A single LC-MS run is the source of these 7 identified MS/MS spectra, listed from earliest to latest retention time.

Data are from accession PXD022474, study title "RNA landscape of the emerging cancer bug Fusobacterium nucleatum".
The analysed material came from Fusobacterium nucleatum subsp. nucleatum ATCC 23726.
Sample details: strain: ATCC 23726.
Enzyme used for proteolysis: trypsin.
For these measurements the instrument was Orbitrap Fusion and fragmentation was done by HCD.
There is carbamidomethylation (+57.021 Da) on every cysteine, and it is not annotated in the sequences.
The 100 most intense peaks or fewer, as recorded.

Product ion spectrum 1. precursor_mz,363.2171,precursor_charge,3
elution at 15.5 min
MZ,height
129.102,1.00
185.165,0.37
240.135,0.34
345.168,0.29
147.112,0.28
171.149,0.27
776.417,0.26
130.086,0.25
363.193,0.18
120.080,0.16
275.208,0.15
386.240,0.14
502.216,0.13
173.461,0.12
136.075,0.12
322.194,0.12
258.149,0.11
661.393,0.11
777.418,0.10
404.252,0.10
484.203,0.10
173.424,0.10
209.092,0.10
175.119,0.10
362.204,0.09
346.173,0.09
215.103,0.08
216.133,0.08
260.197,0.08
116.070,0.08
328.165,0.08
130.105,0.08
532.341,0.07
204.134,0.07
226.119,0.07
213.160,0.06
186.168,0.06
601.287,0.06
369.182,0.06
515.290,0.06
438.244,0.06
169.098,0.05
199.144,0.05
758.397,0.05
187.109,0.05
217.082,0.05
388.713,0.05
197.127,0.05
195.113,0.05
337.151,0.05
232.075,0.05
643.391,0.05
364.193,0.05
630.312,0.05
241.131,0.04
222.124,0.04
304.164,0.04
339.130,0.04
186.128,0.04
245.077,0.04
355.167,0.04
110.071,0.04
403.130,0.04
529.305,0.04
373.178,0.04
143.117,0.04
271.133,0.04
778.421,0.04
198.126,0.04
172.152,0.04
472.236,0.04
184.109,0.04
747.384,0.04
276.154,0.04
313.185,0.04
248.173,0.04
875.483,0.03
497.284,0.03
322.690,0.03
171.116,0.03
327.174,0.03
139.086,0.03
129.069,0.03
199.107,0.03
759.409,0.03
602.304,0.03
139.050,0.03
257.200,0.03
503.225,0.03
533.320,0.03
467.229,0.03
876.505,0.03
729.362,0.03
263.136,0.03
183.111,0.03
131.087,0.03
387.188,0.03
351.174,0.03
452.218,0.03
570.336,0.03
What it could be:
1. LVVDEKEKK | 99%
Formula: C48H86N12O16
Mass error: +0.9 ppm
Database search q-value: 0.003
Neutral mass: 1086.629 Da
Assigned peaks: y1 147.112, y2 275.208, y3 404.252, y4 532.341, y5 661.393, y6 776.417, y6++ 388.713, y7 875.483, y7++ 438.244, b2 213.160, y1-H2O 129.102, y1-NH3 130.086, y2-H2O 257.200, y3-H2O 386.240, y5-H2O 643.391, y5-H2O++ 322.194, y5-NH3++ 322.690, y6-H2O 758.397, a2 185.165, EKE internal 387.188, DEKE internal 502.216, y1-H2O isotope 130.105, y1-NH3 isotope 131.087, a2 isotope 186.168, y6 isotope 777.418, y6 2nd isotope 778.421

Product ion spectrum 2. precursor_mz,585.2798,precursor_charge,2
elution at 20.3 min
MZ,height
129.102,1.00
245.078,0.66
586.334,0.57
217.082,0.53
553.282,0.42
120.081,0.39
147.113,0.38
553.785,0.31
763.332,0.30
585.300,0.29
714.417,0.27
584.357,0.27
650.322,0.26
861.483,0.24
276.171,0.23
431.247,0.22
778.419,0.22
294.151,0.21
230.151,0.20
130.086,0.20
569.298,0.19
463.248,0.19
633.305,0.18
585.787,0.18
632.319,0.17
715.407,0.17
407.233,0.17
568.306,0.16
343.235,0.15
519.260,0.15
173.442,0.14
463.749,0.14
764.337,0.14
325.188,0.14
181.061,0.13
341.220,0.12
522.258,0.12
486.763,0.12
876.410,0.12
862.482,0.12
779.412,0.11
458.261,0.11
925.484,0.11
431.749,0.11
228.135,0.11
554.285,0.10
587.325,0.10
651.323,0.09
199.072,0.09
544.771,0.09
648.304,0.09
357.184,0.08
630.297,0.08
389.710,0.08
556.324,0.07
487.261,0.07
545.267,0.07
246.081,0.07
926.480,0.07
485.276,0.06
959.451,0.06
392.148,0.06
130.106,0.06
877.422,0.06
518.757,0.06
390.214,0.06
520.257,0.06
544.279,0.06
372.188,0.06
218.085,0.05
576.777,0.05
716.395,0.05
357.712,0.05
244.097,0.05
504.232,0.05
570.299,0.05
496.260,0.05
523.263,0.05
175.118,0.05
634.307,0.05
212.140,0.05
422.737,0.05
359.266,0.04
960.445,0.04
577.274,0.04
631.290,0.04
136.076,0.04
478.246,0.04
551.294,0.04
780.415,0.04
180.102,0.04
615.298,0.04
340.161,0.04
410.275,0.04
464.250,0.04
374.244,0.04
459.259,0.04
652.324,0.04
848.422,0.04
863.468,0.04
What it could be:
1. DEFKQDLM[+15.9949]K | 99%
Formula: C50H80N12O18S
Mass error: +1.4 ppm
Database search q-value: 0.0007
Neutral mass: 1168.545 Da
Assigned peaks: y1 147.113, y2 294.151, y3 407.233, y4 522.258, y5 650.322, y6 778.419, y6++ 389.710, y7 925.484, y7++ 463.248, b2 245.078, b3 392.148, b5 648.304, b6 763.332, b7 876.410, y1-H2O 129.102, y1-NH3 130.086, y2-CH4SO 230.151, y3-CH4SO 343.235, y4-CH4SO 458.261, y5-H2O 632.319, y5-NH3 633.305, y6-CH4SO 714.417, y6-CH4SO++ 357.712, y7-CH4SO 861.483, y7-CH4SO++ 431.247, y8-H2O++ 518.757, y8-NH3++ 519.260, b5-H2O 630.297, b8-CH4SO 959.451, a2 217.082, a7 848.422, prec-CH4SO++ 553.282, prec-NH3++ 576.777, FK internal 276.171, KQD internal 372.188, KQDL internal 485.276, immonium F 120.081, y1-H2O isotope 130.106, a2 isotope 218.085, b2 isotope 246.081, y6++ isotope 390.214, y7-CH4SO++ isotope 431.749, y7++ isotope 463.749, y7++ 2nd isotope 464.250, y4 isotope 523.263, prec-CH4SO++ isotope 553.785, prec-CH4SO++ 2nd isotope 554.285, prec-NH3++ isotope 577.274, y5-NH3 isotope 634.307, y5 isotope 651.323, y5 2nd isotope 652.324, b6 isotope 764.337, y7-CH4SO isotope 862.482, y7 isotope 926.480

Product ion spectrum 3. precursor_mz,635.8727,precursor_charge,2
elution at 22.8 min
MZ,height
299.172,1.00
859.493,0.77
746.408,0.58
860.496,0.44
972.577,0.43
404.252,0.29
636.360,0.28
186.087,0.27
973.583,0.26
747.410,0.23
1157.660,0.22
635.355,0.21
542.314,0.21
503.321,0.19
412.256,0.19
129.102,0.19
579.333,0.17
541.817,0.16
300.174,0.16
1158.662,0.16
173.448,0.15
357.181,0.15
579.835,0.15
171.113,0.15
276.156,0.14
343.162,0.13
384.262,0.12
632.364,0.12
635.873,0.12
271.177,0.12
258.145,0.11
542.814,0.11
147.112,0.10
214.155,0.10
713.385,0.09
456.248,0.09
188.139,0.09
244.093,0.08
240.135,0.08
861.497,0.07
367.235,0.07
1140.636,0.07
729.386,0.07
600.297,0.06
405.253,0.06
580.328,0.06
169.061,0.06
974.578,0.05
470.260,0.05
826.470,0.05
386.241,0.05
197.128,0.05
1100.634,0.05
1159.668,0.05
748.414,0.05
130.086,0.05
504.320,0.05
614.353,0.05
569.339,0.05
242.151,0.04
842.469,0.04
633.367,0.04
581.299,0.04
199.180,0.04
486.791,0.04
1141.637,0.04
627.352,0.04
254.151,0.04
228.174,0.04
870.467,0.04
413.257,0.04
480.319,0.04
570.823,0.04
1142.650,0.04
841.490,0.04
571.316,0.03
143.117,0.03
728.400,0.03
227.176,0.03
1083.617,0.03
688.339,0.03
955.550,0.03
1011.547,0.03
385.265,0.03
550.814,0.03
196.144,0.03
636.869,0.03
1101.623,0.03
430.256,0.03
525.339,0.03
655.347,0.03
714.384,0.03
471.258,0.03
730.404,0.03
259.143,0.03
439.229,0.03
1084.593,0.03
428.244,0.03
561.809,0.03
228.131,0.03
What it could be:
1. IGQIINEVKEK | 99%
Formula: C56H99N15O18
Mass error: +1.3 ppm
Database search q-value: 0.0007
Neutral mass: 1269.731 Da
Assigned peaks: y1 147.112, y2 276.156, y3 404.252, y4 503.321, y5 632.364, y6 746.408, y7 859.493, y8 972.577, y8++ 486.791, y9 1100.634, y9++ 550.814, y10 1157.660, y10++ 579.333, b2 171.113, b3 299.172, b4 412.256, b5 525.339, y1-H2O 129.102, y1-NH3 130.086, y2-H2O 258.145, y3-H2O 386.241, y5-H2O 614.353, y6-H2O 728.400, y6-NH3 729.386, y7-H2O 841.490, y7-NH3 842.469, y8-NH3 955.550, y9-NH3 1083.617, y9-H2O++ 541.817, y9-NH3++ 542.314, y10-NH3 1140.636, y10-NH3++ 570.823, a2 143.117, a3 271.177, a4 384.262, prec++ 635.873, GQ internal 186.087, II-CO internal 199.180, QI-CO internal 214.155, II internal 227.176, VK internal 228.174, QI internal 242.151, NE internal 244.093, NEV internal 343.162, INE internal 357.181, INEV internal 456.248, IINE internal 470.260, NEVK internal 471.258, b3 isotope 300.174, a4 isotope 385.265, y3 isotope 405.253, b4 isotope 413.257, y4 isotope 504.320, y9-NH3++ isotope 542.814, y10++ isotope 579.835, y5 isotope 633.367, y6 isotope 747.410, y6 2nd isotope 748.414, y7 isotope 860.496, y7 2nd isotope 861.497, y8 isotope 973.583, y10-NH3 isotope 1141.637, y10-NH3 2nd isotope 1142.650, y10 isotope 1158.662, y10 2nd isotope 1159.668

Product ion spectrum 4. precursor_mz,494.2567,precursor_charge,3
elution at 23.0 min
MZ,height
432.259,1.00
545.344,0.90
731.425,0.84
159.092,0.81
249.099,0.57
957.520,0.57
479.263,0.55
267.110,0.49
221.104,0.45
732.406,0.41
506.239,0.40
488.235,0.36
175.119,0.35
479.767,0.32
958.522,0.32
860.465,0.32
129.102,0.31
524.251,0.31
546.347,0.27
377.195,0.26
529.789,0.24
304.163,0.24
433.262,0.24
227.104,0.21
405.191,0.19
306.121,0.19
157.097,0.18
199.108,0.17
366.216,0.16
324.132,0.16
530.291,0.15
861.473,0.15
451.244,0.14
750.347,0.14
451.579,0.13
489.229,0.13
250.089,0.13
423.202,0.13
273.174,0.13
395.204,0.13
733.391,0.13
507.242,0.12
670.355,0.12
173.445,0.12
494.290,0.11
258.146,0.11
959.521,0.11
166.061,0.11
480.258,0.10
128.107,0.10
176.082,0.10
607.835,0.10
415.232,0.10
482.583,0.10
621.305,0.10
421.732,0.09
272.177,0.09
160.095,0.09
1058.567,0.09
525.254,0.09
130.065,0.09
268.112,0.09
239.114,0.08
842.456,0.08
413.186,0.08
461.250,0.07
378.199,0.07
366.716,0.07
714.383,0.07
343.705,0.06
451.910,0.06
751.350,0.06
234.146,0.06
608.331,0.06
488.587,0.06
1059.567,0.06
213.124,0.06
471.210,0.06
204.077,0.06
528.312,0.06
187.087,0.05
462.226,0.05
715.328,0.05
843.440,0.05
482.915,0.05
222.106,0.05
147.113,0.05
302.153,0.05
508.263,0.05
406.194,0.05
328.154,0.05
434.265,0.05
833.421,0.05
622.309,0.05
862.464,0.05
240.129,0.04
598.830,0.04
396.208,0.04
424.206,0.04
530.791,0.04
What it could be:
1. EHGVTPEWIKER | 99%
Formula: C66H101N19O20
Mass error: +0.8 ppm
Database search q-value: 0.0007
Neutral mass: 1479.748 Da
Assigned peaks: y1 175.119, y2 304.163, y3 432.259, y4 545.344, y4++ 273.174, y5 731.425, y5++ 366.216, y6 860.465, y7 957.520, y7++ 479.263, y8 1058.567, y8++ 529.789, y10++ 607.835, y11+++ 451.244, b2 267.110, b3 324.132, b4 423.202, b5 524.251, b6 621.305, b7 750.347, y3-NH3 415.232, y6-H2O 842.456, y6-NH3 843.440, y6-H2O++ 421.732, y10-H2O++ 598.830, b2-H2O 249.099, b3-H2O 306.121, b4-H2O 405.191, b5-H2O 506.239, b6-H2O++ 302.153, a2 239.114, a4 395.204, prec-NH3+++ 488.587, GV-CO internal 129.102, GV internal 157.097, TP internal 199.108, PE internal 227.104, KE internal 258.146, TPE internal 328.154, PEW internal 413.186, immonium W 159.092, immonium W isotope 160.095, b2 isotope 268.112, y5++ isotope 366.716, a4 isotope 396.208, b4-H2O isotope 406.194, b4 isotope 424.206, y3 isotope 433.262, y3 2nd isotope 434.265, y11+++ isotope 451.579, y11+++ 2nd isotope 451.910, y7++ isotope 479.767, b5-H2O isotope 507.242, b5 isotope 525.254, y8++ isotope 530.291, y8++ 2nd isotope 530.791, y4 isotope 546.347, y10++ isotope 608.331, b6 isotope 622.309, b7 isotope 751.350, y6 isotope 861.473, y7 isotope 958.522, y7 2nd isotope 959.521, y8 isotope 1059.567

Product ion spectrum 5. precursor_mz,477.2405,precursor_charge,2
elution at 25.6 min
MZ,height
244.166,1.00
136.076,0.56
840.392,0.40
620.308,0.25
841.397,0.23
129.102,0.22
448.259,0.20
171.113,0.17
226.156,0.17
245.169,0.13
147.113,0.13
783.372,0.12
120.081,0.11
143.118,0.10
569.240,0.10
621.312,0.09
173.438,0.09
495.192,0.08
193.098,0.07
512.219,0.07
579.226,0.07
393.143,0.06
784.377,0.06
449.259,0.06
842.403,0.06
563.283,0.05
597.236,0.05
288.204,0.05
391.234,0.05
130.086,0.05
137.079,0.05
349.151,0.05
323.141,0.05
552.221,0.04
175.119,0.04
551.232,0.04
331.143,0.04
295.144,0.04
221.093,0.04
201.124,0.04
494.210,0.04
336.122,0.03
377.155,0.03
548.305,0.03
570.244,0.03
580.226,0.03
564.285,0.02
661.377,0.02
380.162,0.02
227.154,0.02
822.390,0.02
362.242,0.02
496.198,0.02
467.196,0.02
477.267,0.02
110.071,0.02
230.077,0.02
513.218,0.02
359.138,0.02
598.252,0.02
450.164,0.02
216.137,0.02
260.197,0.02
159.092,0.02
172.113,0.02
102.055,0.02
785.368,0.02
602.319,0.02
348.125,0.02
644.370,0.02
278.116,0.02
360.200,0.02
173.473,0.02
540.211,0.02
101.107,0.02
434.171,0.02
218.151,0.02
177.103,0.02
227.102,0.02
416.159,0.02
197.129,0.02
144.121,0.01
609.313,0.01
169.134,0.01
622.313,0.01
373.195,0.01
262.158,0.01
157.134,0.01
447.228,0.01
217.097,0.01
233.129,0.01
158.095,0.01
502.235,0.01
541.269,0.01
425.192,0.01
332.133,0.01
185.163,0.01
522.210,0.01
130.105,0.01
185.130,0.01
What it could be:
1. IGYGDGFPK | 99%
Formula: C45H64N10O13
Mass error: +1.1 ppm
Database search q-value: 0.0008
Neutral mass: 952.466 Da
Assigned peaks: y1 147.113, y2 244.166, y3 391.234, y4 448.259, y5 563.283, y6 620.308, y7 783.372, y8 840.392, b2 171.113, y1-H2O 129.102, y1-NH3 130.086, y2-H2O 226.156, y8-H2O 822.390, b4-H2O 373.195, a2 143.118, GY-CO internal 193.098, GY internal 221.093, GDG internal 230.077, GYG internal 278.116, YGD internal 336.122, GYGD internal 393.143, immonium K 101.107, immonium F 120.081, immonium Y 136.076, y1-H2O isotope 130.105, immonium Y isotope 137.079, a2 isotope 144.121, y2 isotope 245.169, y4 isotope 449.259, y5 isotope 564.285, y6 isotope 621.312, y6 2nd isotope 622.313, y7 isotope 784.377, y8 isotope 841.397, y8 2nd isotope 842.403

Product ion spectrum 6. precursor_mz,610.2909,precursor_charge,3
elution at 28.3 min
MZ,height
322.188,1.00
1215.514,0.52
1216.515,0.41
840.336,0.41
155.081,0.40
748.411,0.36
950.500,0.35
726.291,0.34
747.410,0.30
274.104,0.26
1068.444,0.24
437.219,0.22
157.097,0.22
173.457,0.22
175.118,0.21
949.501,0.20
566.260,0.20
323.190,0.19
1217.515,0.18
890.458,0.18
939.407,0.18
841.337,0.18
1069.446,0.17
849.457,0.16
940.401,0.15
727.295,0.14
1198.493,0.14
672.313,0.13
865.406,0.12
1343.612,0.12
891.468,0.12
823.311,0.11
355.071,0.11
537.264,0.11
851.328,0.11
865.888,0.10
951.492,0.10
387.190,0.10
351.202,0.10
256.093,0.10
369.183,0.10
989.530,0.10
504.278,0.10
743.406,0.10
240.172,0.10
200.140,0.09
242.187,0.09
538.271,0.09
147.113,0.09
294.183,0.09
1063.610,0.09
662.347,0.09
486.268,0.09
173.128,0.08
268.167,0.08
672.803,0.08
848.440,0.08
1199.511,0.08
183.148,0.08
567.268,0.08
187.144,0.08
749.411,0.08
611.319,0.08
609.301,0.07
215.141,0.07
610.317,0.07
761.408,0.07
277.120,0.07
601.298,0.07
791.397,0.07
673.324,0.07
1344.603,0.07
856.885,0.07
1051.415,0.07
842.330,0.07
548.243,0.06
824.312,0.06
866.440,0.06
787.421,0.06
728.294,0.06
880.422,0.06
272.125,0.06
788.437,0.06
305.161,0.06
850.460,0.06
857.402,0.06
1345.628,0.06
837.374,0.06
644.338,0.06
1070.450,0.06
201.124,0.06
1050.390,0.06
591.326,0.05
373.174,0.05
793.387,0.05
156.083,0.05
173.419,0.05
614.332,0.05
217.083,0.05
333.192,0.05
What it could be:
1. VGDTLKFEVNCEDFR | 99%
Formula: C79H121N21O27S
Mass error: +2.6 ppm
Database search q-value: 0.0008
Neutral mass: 1827.851 Da
Assigned peaks: y1 175.118, y2 322.188, y3 437.219, y4 566.260, y5 726.291, y6 840.336, y7 939.407, y8 1068.444, y9 1215.514, y10 1343.612, y10++ 672.313, y14++ 865.406, b2 157.097, b3 272.125, b4 373.174, b7 761.408, b8 890.458, b9 989.530, y2-NH3 305.161, y4-H2O 548.243, y6-NH3 823.311, y8-NH3 1051.415, y9-NH3 1198.493, y14-NH3++ 856.885, b7-H2O 743.406, b9-H2O++ 486.268, TL-CO internal 187.144, TL internal 215.141, DT internal 217.083, LK internal 242.187, GDT-H2O internal 256.093, GDT internal 274.104, FE internal 277.120, GDTL internal 387.190, y2 isotope 323.190, y4 isotope 567.268, y5 isotope 727.295, y5 2nd isotope 728.294, y6-NH3 isotope 824.312, y6 isotope 841.337, b8 isotope 891.468, y8 isotope 1069.446, y8 2nd isotope 1070.450, y9 isotope 1216.515, y9 2nd isotope 1217.515

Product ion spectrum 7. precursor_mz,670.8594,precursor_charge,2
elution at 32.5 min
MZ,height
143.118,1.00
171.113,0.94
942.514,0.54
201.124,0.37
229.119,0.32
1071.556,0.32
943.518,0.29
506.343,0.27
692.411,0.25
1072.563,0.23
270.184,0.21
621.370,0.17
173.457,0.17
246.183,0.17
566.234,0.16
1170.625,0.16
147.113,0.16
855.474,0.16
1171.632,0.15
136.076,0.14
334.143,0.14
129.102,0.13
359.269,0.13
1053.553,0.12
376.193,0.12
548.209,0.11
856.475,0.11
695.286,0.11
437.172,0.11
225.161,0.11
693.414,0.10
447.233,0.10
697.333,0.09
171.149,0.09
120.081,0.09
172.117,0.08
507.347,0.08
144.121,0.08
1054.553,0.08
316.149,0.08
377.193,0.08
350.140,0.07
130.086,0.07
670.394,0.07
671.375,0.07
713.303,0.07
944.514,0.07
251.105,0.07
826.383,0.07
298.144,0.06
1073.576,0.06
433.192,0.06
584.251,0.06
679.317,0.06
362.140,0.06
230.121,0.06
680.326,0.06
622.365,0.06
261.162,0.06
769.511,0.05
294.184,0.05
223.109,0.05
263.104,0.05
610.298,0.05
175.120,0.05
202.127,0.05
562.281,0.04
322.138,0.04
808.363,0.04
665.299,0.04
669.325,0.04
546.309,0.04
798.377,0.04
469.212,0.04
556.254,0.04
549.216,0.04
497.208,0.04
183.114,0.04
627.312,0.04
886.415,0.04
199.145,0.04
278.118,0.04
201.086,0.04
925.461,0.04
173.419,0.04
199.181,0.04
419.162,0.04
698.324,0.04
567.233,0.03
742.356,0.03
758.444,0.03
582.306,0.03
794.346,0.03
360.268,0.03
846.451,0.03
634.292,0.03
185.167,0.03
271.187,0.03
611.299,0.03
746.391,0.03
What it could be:
1. AVVESYADFLVK | 99%
Formula: C63H97N13O19
Mass error: +1.4 ppm
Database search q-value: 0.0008
Neutral mass: 1339.704 Da
Assigned peaks: y1 147.113, y2 246.183, y3 359.269, y4 506.343, y5 621.370, y6 692.411, y7 855.474, y8 942.514, y9 1071.556, y10 1170.625, b2 171.113, b3 270.184, y1-H2O 129.102, y1-NH3 130.086, y8-NH3 925.461, y9-H2O 1053.553, a2 143.118, VV internal 199.145, VE-CO internal 201.124, SY-CO internal 223.109, VE internal 229.119, SY internal 251.105, FL internal 261.162, DF internal 263.104, ADF internal 334.143, YAD internal 350.140, DFL internal 376.193, SYAD internal 437.172, ADFL internal 447.233, YADF internal 497.208, immonium F 120.081, immonium Y 136.076, a2 isotope 144.121, b2 isotope 172.117, VE-CO internal isotope 202.127, VE internal isotope 230.121, b3 isotope 271.187, y4 isotope 507.347, y6 isotope 693.414, y7 isotope 856.475, y8 isotope 943.518, y8 2nd isotope 944.514, y9-H2O isotope 1054.553, y9 isotope 1072.563, y10 isotope 1171.632